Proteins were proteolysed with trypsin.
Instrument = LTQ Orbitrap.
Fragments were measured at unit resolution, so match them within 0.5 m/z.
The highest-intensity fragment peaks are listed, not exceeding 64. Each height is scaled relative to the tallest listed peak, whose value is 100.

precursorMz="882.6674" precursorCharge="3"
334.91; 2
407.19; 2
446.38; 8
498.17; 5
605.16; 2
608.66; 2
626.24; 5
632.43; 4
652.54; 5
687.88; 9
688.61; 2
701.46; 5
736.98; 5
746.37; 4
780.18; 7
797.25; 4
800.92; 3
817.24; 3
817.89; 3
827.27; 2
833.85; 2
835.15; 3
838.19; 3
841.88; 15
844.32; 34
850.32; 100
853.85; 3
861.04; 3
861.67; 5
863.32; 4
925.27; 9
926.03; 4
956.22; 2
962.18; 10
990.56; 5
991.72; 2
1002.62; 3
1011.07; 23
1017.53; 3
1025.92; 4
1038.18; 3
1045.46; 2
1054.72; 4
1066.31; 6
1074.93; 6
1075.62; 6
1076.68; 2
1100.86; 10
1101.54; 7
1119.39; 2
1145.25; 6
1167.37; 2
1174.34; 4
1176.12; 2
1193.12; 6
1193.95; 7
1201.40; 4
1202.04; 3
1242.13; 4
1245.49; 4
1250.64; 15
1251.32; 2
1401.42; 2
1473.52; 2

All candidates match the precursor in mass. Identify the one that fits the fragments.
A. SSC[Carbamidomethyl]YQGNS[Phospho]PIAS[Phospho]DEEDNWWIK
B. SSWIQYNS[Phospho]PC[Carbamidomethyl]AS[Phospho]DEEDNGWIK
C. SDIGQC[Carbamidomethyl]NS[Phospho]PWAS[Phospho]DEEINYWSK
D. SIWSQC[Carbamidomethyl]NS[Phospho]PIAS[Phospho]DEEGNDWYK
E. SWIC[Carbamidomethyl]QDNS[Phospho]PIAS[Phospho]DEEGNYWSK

Answer: A (SSC[Carbamidomethyl]YQGNS[Phospho]PIAS[Phospho]DEEDNWWIK). b and y ions matched in the spectrum: 19 for A, 4 for B, 0 for C, 0 for D and 0 for E.

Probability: 0.99
Fragment matches:
- 446.38: y3+
- 632.43: y4+
- 746.37: y5+
- 861.67: y6+
- 990.56: y7+
- 701.46: y10++
- 736.98: y11++
- 841.88: y13++
- 925.27: y14++
- 1011.07: y16++
- 1074.93: y17++
- 498.17: b4+
- 626.24: b5+
- 797.25: b7+
- 1245.49: b11+
- 1100.86: b18++
- 1193.95: b19++
- 1250.64: b20++
- 652.54: y10-H3PO4++
- 687.88: y11-H3PO4++
- 962.18: y16-H3PO4++
- 844.32: b15-H3PO4++
- 850.32: p-H3PO4+++
- 991.72: y7+ iso1